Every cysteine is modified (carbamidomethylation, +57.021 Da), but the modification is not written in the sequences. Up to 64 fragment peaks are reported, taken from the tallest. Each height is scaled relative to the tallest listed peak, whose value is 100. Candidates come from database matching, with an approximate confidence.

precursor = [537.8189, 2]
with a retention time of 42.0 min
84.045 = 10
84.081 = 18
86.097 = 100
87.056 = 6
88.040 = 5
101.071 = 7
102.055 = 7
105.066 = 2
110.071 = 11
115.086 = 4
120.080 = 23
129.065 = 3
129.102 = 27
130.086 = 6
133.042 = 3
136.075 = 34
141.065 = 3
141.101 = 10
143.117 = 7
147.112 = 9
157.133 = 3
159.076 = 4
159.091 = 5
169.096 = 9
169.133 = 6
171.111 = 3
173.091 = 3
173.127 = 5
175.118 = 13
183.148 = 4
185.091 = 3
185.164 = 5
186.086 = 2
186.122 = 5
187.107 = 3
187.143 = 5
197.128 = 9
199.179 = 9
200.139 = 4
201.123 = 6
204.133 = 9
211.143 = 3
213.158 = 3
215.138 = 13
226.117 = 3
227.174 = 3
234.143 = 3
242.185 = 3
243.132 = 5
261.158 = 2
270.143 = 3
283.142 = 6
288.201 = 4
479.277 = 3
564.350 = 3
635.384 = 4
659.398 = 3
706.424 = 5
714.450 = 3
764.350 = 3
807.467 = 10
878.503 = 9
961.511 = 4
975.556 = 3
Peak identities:
imm. L/I	86.097
imm. Y	136.075
a2	169.133
y1	175.118
b2	197.128
int. PAT	270.143
y9-H2O^2	479.277
y4	564.350
y5	635.384
y6	706.424
y7	807.467
y8	878.503
y9	975.556
Sequence: VPATAALLYR
Confidence: confident
Mods: none | Molecular formula: C50H83N13O13 | Calculated monoisotopic mass: 1073.6233 Da | Mass error: -0.1 ppm | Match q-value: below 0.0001 | Taxon: Phaeodactylum tricornutum

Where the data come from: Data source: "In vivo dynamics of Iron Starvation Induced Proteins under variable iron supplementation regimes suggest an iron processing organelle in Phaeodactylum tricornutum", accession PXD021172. Sample species: Phaeodactylum tricornutum. The sample: material: cells. The proteins had been digested by trypsin. The peptides were measured on Q Exactive Plus.